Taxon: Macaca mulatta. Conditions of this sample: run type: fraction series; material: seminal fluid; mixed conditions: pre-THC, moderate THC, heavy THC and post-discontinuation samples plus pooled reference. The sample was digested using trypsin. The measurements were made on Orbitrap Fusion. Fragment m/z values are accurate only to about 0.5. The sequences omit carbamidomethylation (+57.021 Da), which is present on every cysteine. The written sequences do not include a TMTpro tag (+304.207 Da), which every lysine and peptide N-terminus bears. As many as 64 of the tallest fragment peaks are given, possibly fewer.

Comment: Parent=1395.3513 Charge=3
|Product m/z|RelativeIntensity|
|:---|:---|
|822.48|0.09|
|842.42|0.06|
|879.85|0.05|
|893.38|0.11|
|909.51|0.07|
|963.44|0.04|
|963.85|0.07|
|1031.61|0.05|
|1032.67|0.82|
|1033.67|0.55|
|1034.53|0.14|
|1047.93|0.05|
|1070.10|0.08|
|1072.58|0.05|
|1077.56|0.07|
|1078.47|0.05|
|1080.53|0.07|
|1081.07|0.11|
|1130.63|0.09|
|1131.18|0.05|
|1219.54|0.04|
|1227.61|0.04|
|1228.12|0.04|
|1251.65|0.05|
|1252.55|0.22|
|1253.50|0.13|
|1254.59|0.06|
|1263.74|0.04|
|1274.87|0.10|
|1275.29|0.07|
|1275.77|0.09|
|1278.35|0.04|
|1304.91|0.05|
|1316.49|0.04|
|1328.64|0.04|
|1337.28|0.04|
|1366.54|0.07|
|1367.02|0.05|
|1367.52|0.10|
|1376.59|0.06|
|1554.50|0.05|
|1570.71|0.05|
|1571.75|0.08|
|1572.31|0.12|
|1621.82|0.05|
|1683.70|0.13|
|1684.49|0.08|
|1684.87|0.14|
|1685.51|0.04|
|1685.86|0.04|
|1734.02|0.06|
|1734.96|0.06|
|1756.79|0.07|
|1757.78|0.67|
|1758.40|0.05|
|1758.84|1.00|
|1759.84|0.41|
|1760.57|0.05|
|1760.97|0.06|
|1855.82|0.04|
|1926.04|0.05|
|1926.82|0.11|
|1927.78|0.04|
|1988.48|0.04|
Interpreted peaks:
m/z 893.38: y7
m/z 1252.55: y10 +PYV
m/z 1366.54: y11 +N
m/z 1683.70: y14 +PGY
m/z 842.42: y14²⁺
m/z 963.44: y17²⁺ +AGN
m/z 822.48: b5
m/z 909.51: b6 +S
m/z 1077.56: b8 +PA
m/z 1263.74: b10 +SV
m/z 1734.02: b14
m/z 1081.07: b18²⁺
m/z 1078.47: b8+i
m/z 1253.50: y10+i
m/z 1734.96: b14+i
Best hit: IADAFSPASVDNQLNAQLVAGNPGYNPYVECQDSVR
Match probability: 0.90
Next best: none close
Precursor error: +1.9 ppm | Matched intensity: 17% | Bonds covered: 11 of 35 | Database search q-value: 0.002 | Observed mass: 4183.032 Da